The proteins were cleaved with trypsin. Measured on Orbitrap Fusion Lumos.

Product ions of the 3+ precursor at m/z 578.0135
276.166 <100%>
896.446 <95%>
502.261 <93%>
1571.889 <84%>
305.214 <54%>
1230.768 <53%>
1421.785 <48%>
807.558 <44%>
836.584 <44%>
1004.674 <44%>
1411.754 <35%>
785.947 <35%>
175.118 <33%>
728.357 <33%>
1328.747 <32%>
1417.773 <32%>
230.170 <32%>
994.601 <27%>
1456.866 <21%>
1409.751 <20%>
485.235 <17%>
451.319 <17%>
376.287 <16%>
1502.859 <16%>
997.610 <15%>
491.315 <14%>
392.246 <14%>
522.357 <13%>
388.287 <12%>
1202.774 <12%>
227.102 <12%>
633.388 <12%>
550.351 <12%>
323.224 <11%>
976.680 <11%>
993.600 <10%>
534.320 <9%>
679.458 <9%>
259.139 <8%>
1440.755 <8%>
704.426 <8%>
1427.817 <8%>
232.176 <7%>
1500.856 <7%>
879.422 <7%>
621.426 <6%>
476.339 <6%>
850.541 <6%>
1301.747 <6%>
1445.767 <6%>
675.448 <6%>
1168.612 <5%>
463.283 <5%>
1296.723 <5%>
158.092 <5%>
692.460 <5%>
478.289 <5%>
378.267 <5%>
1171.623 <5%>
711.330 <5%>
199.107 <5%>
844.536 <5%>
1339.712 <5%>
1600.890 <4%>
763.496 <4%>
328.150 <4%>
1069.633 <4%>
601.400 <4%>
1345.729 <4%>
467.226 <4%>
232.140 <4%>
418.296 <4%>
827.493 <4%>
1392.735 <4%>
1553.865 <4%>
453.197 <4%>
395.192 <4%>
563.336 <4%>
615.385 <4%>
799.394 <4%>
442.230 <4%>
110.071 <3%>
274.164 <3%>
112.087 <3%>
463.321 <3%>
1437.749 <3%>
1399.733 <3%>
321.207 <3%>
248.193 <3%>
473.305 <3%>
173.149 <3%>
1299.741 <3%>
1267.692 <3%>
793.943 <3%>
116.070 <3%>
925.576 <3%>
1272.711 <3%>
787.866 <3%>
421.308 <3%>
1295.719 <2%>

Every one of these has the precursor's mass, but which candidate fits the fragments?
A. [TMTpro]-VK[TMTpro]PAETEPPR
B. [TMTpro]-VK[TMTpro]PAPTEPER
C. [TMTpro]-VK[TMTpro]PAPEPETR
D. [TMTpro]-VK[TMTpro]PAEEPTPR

Pick C, [TMTpro]-VK[TMTpro]PAPEPETR. The b and y ion matches total 7 for A, 8 for B, 11 for C and 7 for D.

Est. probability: 99%
What each peak is:
y1 175.118
y2 276.166
y4 502.261
y6 728.357
y7 799.394
y8 896.446
y9 1328.747
b2 836.584
b4 1004.674
b6 1230.768
b8 1456.866
y1-NH3 158.092
y2-NH3 259.139
y4-NH3 485.235
y6-NH3 711.330
y8-NH3 879.422
a1 376.287
a4 976.680
a6 1202.774
int(PE-CO) 199.107
int(PE) 227.102
int(PET) 328.150
int(PAPE) 395.192
int(PEPE) 453.197
int(K[TMTpro]PA) 601.400
R-NH3 immonium 112.087
intact tag 305.214